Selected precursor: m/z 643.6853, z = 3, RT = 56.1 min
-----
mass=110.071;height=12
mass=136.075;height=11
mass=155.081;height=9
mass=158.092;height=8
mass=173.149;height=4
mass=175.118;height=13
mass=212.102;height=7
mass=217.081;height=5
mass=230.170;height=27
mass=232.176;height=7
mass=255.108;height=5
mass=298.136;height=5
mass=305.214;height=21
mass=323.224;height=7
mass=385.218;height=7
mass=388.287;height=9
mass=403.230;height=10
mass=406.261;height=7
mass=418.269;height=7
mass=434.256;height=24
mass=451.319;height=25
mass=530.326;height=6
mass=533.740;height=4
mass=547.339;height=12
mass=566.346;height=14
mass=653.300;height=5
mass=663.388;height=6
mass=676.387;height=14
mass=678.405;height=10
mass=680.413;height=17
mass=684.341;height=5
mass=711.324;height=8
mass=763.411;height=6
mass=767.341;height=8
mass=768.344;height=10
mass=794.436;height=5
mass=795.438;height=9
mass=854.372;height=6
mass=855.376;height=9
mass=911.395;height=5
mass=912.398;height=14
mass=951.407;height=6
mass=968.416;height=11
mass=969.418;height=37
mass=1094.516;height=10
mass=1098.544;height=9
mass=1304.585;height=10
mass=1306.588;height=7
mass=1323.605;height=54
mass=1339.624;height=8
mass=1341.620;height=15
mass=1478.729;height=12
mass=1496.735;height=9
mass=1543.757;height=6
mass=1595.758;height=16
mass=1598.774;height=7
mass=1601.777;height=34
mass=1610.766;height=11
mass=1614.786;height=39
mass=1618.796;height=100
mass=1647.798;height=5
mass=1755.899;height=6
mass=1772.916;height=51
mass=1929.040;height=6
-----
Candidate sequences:
1) [+304.2071]-ELESSEDRLDK[+304.2071]	high
PTMs: a TMTpro tag on the N-terminus and a TMTpro tag on K11; Formula: C69[13C]14H139N17[15N]4O30; Calculated monoisotopic mass: 1928.0348 Da; Mass error: -0.4 ppm; Share of listed intensity explained: 18%; Organism: Mus musculus; Measured neutral mass: 1928.034 Da; Residues whose order the peaks leave open: S5-D7, R8-L9
Ions assigned:
305.214	cleaved tag
406.261	a1
418.269	y4++
434.256	b1
451.319	y1
547.339	b2
566.346	y2
676.387	b3
763.411	b4
1094.516	b7
1478.729	b10
1929.040	prec

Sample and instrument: The sample comes from Mus musculus. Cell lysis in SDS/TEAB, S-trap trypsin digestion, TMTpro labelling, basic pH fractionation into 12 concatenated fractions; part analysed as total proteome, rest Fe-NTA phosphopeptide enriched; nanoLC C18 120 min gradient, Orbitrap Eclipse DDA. Sample conditions: material: chondrocytes; extract: total protein (unenriched); fraction: 01. Digest: trypsin.